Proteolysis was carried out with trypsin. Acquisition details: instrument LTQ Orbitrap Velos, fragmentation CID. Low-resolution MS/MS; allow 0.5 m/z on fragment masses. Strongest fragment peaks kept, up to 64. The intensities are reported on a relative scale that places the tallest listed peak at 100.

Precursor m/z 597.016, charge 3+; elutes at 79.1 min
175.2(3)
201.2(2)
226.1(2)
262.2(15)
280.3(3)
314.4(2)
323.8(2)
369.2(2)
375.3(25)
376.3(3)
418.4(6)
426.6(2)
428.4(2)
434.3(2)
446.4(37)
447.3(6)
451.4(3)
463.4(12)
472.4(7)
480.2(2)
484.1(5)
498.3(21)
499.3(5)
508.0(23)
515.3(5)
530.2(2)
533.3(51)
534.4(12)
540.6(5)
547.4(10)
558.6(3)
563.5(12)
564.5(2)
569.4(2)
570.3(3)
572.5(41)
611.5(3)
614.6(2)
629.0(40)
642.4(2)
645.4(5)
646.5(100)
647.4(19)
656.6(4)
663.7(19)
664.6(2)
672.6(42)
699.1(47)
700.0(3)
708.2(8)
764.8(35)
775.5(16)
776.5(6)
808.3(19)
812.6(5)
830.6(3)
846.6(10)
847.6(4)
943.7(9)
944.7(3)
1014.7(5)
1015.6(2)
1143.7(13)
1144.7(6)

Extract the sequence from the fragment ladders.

The 3+ precursor at m/z 597.016 corresponds to a neutral mass of 1788.026 Da.

y ions read from the C-terminal end; the starting point is water plus a proton (19.018):
y1 175.2: +156.2 = R
y2 262.2: +87.0 = S
y3 375.3: +113.1 = L/I
y4 446.4: +71.1 = A
y5 533.3: +86.9 = S
y7 775.5: +242.2 = a gap that could be E + L/I, or N + Q
y8 846.6: +71.1 = A
Remainder from the last y ion to MH+: 942.4 = an unresolved gap

b ions read from the N-terminal end; the starting point is a proton (1.007):
b1 434.3: +433.3 = E with the terminal +304.21
b2 547.4: +113.1 = L/I
b(n) 830.6: +283.2 = a gap that could be P + W
b(n) 943.7: +113.1 = L/I
b(n) 1014.7: +71.0 = A

Combined: (itraq8)-EL<gap 283.2>LA<gap 242.2>SALSR. These steps give only the mass of each gap. Mass does not tell L from I, so L stands for either.

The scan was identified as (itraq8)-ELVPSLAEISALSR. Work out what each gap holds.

- VPS: calculated 283.153, observed 283.2
- EI: calculated 242.127, observed 242.2
The peptide's calculated mass is 1788.030 Da.

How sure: confident
Ion assignments:
- 175.2: y1 +R
- 262.2: y2 +S
- 375.3: y3 +L
- 446.4: y4 +A
- 533.3: y5 +S
- 775.5: y7 +EI
- 846.6: y8 +A
- 434.3: b1 +(itraq8)-E
- 547.4: b2 +L
- 830.6: b5 +VPS
- 943.7: b6 +L
- 1014.7: b7 +A
- 508.0: b7++
- 629.0: b9++ +EI
- 672.6: b10++ +S
- 708.2: b11++ +A
- 764.8: b12++ +L
- 808.3: b13++ +S
- 428.4: y4-H2O
- 812.6: b5-H2O
- 663.7: b10-H2O++
- 699.1: b11-H2O++
- 563.5: b8-H2O++ or y11-H2O++
- 572.5: y11++ or b8++
- 646.5: y6 or b3
- 1143.7: y11 or b8
- 376.3: y3 13C
- 447.3: y4 13C
- 534.4: y5 13C
- 776.5: y7 13C
- 847.6: y8 13C
- 944.7: b6 13C
- 1015.6: b7 13C